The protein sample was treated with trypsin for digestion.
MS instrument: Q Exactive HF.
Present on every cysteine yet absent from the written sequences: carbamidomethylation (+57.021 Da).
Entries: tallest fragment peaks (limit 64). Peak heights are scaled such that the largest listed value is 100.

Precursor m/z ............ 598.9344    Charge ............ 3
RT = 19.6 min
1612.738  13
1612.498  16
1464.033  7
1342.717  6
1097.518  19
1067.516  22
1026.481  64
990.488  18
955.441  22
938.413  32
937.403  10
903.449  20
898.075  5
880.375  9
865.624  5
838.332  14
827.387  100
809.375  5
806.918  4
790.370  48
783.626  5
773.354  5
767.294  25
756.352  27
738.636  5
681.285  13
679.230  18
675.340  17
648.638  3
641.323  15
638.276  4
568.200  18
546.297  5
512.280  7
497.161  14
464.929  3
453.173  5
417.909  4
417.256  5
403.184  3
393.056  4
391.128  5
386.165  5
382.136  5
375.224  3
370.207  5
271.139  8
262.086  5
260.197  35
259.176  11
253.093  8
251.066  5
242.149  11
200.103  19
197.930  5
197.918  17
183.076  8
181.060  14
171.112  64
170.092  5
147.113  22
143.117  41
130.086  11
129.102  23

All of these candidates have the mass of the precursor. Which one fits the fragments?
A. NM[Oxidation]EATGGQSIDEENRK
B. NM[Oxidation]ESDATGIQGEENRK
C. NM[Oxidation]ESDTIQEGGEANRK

A
The matched b and y ions number 9 for A, 6 for B and 4 for C.

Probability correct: 99%
Fragment ions:
m/z 147.113: y1
m/z 417.256: y3
m/z 546.297: y4
m/z 675.340: y5
m/z 790.370: y6
m/z 903.449: y7
m/z 990.488: y8
m/z 262.086: b2
m/z 391.128: b3
m/z 129.102: y1-H2O
m/z 130.086: y1-NH3
Likely also present: VAAQADEHDIK, charge 2, m/z 598.80; its peaks: b2 171.112, b3 242.149, y2 260.197, b4 370.207, y3 375.224, y4 512.280, y5 641.323, y6 756.352, y7 827.387, b9 937.403, y8 955.441, y9 1026.481, y10 1097.518